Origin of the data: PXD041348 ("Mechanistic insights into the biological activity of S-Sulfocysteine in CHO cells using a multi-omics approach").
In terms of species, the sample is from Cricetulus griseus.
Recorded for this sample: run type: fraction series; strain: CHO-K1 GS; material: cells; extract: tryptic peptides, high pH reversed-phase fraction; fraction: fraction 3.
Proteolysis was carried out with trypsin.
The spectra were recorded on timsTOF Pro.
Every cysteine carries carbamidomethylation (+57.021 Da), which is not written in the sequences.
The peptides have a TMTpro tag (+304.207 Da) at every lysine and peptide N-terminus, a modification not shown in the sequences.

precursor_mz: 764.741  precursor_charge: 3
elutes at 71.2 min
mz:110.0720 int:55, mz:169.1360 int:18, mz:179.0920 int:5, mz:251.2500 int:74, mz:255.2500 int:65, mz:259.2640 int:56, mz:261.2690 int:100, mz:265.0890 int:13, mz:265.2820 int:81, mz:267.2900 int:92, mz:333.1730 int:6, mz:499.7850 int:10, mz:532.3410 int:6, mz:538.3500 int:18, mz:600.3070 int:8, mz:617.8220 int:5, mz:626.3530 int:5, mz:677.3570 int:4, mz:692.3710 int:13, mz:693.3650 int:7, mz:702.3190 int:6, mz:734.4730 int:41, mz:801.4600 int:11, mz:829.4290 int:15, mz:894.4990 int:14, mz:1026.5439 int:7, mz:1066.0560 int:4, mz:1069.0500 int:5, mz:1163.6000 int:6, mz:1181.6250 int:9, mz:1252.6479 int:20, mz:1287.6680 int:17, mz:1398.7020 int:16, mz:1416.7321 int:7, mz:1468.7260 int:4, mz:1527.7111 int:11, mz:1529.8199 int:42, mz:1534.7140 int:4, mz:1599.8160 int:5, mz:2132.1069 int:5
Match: NLCHPVSSAQCPVSK (very strong)
Modified residues: only the fixed ones | Elemental formula: C85[13C]14H164N24[15N]4O29S2 | Calculated monoisotopic mass: 2291.2012 Da | Intensity explained: 24% | Order taken from the database: N1-L2, P5-S8, A9-Q10, P12-V13, S14-K15
Fragment annotation:
y2	538.35
y4	734.47
y5	894.50
b2	532.34
b3	692.37
b4	829.43
b8^2	600.31
b10	1398.70
y8-NH3	1163.60
b9-H2O	1252.65
H immonium	110.07